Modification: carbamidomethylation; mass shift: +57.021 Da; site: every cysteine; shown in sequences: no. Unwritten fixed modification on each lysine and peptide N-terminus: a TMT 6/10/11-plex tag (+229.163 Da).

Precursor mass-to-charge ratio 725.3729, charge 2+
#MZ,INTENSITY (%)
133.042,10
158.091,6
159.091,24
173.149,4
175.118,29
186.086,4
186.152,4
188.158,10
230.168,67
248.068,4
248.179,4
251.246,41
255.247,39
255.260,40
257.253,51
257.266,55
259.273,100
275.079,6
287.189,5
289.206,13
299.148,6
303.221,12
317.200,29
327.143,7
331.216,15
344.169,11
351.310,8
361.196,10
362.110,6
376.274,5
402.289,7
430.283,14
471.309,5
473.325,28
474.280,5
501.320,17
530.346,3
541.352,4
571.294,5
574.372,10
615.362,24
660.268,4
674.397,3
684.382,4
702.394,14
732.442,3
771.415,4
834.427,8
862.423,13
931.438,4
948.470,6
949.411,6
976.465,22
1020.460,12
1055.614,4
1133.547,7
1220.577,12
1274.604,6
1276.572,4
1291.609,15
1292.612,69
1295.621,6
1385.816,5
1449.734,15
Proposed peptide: SIANSCNIWR (almost certain)
Elemental formula: C59[13C]4H101N18[15N]O18S; Theoretical neutral mass: 1448.7397 Da; Backbone bonds with an ion: 9 of 9; Precursor neutral mass: 1448.731 Da; Order not fixed by the main ion series: none
Annotation:
ion	m/z
immonium C(cam)	133.042
y(1)-NH3	158.091
immonium W	159.091
y(1)	175.118
cleaved tag	230.168
a(1)	289.206
b(1)	317.200
y(2)-NH3	344.169
y(2)	361.196
int. NSC	362.110
a(2)	402.289
b(2)	430.283
a(3)	473.325
y(3)	474.280
b(3)	501.320
y(4)-NH3	571.294
b(4)	615.362
a(5)	674.397
b(5)-H2O	684.382
b(5)	702.394
a(6)	834.427
b(6)	862.423
a(7)	948.470
b(7)	976.465
y(8)	1020.460
y(9)	1133.547
prec	1449.734

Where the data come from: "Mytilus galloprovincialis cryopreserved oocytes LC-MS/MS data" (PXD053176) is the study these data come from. Source organism: Mytilus galloprovincialis. Recorded for this sample: material: oocytes; multiplexed conditions: seawater control, DMSO 1.5 M, ethylene glycol 1.5 M, each cryoprotectant with flash freezing or monitored slow freezing; fraction: 7. Protease used: trypsin. Tandem mass spectra were obtained on LTQ Orbitrap Elite.